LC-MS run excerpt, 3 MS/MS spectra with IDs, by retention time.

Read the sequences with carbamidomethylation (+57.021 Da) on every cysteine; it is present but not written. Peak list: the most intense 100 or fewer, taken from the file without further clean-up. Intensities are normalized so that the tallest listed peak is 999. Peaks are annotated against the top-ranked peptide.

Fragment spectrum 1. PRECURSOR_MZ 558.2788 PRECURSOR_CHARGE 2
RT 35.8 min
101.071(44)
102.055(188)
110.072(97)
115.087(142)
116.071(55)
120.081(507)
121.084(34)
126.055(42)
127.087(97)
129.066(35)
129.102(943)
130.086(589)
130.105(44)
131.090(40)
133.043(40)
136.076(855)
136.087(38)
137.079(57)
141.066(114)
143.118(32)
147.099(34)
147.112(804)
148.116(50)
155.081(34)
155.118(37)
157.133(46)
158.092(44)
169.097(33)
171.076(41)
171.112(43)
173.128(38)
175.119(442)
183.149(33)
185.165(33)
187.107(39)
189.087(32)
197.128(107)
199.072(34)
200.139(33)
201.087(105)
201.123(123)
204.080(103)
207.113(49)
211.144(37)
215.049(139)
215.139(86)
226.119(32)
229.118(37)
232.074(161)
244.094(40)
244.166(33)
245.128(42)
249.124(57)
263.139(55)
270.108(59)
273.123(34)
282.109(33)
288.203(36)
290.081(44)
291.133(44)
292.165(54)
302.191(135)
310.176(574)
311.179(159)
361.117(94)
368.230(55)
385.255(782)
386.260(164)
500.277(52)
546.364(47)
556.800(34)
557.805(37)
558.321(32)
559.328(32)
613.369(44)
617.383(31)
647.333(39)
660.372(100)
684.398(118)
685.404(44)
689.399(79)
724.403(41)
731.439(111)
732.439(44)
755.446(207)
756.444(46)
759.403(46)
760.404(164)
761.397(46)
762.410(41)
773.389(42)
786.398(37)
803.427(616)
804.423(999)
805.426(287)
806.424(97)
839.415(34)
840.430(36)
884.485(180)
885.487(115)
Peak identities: 175.119: y1 +R; 288.203: y2 +L; 385.255: y3 +P; 500.277: y4 +D; 613.369: y5 +I; 684.398: y6 +A; 755.446: y7 +A; 884.485: y8 +E; 232.074: b2 +AC; 361.117: b3 +E; 158.092: y1-17; 368.230: y3-17; 204.080: a2; 102.055: Imm-E; 133.043: Imm-C(cam); 386.260: y3 isotope; 685.404: y6 isotope; 756.444: y7 isotope; 885.487: y8 isotope
Shortlist:
  ACEAAIDPLR, 0.99

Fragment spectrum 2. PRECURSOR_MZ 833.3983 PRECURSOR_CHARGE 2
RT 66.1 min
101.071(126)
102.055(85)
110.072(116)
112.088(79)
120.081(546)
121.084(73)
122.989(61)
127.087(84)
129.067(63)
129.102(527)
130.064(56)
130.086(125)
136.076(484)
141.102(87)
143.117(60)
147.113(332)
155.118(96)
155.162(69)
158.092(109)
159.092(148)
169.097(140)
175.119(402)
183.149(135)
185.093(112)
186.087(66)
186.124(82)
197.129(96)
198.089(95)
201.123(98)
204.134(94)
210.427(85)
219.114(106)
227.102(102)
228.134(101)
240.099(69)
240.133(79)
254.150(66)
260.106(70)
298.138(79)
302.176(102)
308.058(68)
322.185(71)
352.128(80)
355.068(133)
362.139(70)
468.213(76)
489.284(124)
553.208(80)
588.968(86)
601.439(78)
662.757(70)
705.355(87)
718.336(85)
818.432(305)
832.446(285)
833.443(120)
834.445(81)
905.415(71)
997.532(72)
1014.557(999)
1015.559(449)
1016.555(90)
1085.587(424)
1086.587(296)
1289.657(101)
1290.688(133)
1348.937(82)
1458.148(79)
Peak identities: 175.119: y1 +R; 489.284: y4 +SIN; 705.355: y6 +SE; 818.432: y7 +L; 1014.557: y9 +PV; 1085.587: y10 +A; 158.092: y1-17; 997.532: y9-17; 102.055: Imm-E; 112.088: Imm-R-17; 120.081: Imm-F; 121.084: Imm-F isotope; 1015.559: y9 isotope; 1016.555: y9 2nd isotope; 1086.587: y10 isotope
Shortlist:
  DNM(ox)GFAPVLSESINR, 0.90

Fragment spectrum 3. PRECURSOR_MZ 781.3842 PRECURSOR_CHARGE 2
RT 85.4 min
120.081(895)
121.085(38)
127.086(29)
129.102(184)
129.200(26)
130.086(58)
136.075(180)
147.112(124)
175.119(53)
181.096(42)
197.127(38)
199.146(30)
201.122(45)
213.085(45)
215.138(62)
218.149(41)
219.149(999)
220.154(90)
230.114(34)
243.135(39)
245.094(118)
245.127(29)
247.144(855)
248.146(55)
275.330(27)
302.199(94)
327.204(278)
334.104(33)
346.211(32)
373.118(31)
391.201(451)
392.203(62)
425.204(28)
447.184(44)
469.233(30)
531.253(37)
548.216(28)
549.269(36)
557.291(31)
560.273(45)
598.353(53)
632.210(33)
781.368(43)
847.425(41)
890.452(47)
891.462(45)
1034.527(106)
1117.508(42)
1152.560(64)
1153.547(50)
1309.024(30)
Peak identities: 147.112: y1 +K; 391.201: y3 +PM(ox); 549.269: y5 +GT; 247.144: b2 +VF; 346.211: b3 +V; 129.102: y1-18; 130.086: y1-17; 327.204: y3-64; 531.253: y5-18; 598.353: y6-64; 1152.560: y10-64; 1153.547: b10-18; 219.149: a2; 215.138: EL-28 internal; 243.135: EL internal; 245.094: PM(ox) internal; 120.081: Imm-F; 136.075: Imm-Y; 121.085: Imm-F isotope; 220.154: a2 isotope; 248.146: b2 isotope; 392.203: y3 isotope
Shortlist:
  VFVFDYELGTPM(ox)K, 0.90

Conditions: Sample origin: Phaeodactylum tricornutum. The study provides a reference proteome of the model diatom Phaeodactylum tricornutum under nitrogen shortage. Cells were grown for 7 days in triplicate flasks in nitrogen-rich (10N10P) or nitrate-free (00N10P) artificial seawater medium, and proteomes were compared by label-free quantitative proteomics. Experimental condition: strain: Pt1 CCMP2561; material: cells; time: 7 days. The protease here was trypsin. The measurements used Q Exactive HF as the mass spectrometer and HCD for fragmentation.